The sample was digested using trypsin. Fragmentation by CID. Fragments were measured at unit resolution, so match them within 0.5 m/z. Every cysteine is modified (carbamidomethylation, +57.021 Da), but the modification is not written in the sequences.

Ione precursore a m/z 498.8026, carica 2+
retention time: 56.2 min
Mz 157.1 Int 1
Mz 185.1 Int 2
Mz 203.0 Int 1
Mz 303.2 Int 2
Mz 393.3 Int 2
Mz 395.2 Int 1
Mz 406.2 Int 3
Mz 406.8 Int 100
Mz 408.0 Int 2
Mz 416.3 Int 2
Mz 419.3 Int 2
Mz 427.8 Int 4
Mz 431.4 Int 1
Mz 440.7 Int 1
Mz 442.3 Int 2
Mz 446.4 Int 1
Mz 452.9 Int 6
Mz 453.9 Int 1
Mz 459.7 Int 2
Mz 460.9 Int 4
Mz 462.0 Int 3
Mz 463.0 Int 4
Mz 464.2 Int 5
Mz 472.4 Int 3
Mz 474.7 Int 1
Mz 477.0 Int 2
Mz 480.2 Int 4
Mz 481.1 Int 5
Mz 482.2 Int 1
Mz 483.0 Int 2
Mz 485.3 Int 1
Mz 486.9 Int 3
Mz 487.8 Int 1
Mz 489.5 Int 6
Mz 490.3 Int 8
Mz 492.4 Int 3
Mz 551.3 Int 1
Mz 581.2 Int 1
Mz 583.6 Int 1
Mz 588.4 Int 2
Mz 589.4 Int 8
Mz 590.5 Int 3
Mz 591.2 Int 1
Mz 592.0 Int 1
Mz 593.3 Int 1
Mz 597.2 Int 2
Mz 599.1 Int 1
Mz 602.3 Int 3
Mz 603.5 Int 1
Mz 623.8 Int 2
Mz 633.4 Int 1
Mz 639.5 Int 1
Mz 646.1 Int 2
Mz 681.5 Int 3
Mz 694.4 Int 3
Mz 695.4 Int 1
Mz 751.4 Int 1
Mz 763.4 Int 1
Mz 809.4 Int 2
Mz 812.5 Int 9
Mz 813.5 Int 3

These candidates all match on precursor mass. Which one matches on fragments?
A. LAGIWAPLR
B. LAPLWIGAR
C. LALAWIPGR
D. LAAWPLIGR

Answer: B
Matches (b and y ions) = 4 for A, 11 for B, 4 for C and 4 for D.

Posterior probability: 99%
Identified fragments: y4 at 416.3 | y5 at 602.3 | y7 at 812.5 | y7^2+ at 406.8 | b6 at 694.4 | y5 M+1 at 603.5 | b6 M+1 at 695.4 | y7 M+1 at 813.5